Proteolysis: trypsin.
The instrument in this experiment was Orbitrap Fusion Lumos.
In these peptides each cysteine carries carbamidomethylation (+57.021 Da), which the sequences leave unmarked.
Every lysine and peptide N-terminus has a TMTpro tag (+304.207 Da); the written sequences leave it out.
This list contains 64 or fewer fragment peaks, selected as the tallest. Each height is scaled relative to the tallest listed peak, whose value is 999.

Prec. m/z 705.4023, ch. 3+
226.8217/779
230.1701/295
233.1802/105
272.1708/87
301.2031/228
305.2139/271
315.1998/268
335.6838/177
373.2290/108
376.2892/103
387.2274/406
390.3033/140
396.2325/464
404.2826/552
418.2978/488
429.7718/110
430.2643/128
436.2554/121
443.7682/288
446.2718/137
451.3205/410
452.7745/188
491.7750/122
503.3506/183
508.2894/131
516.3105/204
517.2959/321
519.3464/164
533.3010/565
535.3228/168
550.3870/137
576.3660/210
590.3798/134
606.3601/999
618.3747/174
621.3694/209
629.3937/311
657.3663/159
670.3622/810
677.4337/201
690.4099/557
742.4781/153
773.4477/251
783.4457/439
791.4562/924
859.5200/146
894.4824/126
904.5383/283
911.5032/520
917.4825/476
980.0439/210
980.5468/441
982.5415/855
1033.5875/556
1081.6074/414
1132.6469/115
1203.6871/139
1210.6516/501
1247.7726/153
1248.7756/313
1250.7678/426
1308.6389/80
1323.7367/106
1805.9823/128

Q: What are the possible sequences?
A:
- LTGNTLEVAQLHSTLGR (very strong, 99%)

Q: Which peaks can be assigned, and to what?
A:
305.2139	intact tag
335.6838	y(6)++
390.3033	a(1)
418.2978	b(1)
446.2718	y(4)
491.7750	y(9)++
519.3464	b(2)
533.3010	y(5)
576.3660	b(3)
670.3622	y(6)
690.4099	b(4)
773.4477	b(5)-H2O
783.4457	y(7)
791.4562	b(5)
894.4824	y(8)-NH3
904.5383	b(6)
911.5032	y(8)
982.5415	y(9)
1033.5875	b(7)
1081.6074	y(10)
1132.6469	b(8)
1203.6871	b(9)
1210.6516	y(11)
1323.7367	y(12)

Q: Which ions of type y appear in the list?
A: y4, y5, y6, y7, y8, y9, y10, y11 and y12.

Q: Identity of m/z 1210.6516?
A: m/z 1210.6516 is due to y(11), that is, the last 11 residues (EVAQLHSTLGR), charge 1+.

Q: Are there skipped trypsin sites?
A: Missed cleavages: none.